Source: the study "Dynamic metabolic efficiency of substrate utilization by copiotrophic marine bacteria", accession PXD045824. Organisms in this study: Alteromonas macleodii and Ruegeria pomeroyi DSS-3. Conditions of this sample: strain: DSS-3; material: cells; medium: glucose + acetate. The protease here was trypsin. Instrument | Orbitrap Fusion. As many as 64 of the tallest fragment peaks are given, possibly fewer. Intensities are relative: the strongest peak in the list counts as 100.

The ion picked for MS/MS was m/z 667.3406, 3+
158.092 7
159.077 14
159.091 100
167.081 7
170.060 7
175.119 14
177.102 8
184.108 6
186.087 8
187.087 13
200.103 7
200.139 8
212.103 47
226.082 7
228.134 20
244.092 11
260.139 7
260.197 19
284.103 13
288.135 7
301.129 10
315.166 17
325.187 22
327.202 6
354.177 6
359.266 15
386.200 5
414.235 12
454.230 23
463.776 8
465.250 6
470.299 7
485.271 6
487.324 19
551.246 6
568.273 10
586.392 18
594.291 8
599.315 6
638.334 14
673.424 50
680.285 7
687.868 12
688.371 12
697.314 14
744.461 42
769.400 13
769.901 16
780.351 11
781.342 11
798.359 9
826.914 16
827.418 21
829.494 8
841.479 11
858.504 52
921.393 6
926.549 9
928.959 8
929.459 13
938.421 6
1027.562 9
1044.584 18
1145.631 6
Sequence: GTPNLENETWNASVQVIK (prob. 99%)
Molecular formula: C87H138N24O30 | Monoisotopic mass: 1999.0011 Da | Precursor mass error: -0.5 ppm | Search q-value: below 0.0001 | Taxon: Ruegeria pomeroyi | Observed mass: 1999.000 Da | Residues the ladder does not order: G1-T2, P3-E8, I17-K18
Ions assigned:
158.092 7 int(NA-CO)
159.077 14 b2
159.091 100 Imm-W
167.081 7 ?
170.060 7 ?
175.119 14 ?
177.102 8 ?
184.108 6 int(PN-CO)
186.087 8 int(NA)
187.087 13 ?
200.103 7 ?
200.139 8 ?
212.103 47 int(PN)
226.082 7 int(EN-H2O)
228.134 20 a3
244.092 11 int(EN)
260.139 7 int(TW-CO)
260.197 19 y2
284.103 13 ?
288.135 7 int(TW)
301.129 10 int(WN)
315.166 17 int(SVQ)
325.187 22 int(PNL)
327.202 6 int(VQV)
354.177 6 ?
359.266 15 y3
386.200 5 int(ASVQ)
414.235 12 int(SVQV)
454.230 23 int(PNLE)
463.776 8 ?
465.250 6 b5-H2O
470.299 7 y4-NH3
485.271 6 ?
487.324 19 y4
551.246 6 ?
568.273 10 int(PNLEN)
586.392 18 y5
594.291 8 b6-H2O
599.315 6 ?
638.334 14 ?
673.424 50 y6
680.285 7 ?
687.868 12 ?
688.371 12 ?
697.314 14 int(PNLENE)
744.461 42 y7
769.400 13 ?
769.901 16 ?
780.351 11 ?
781.342 11 ?
798.359 9 ?
826.914 16 ?
827.418 21 ?
829.494 8 ?
841.479 11 y8-NH3
858.504 52 y8
921.393 6 ?
926.549 9 ?
928.959 8 ?
929.459 13 ?
938.421 6 b9-H2O
1027.562 9 y9-NH3
1044.584 18 y9
1145.631 6 y10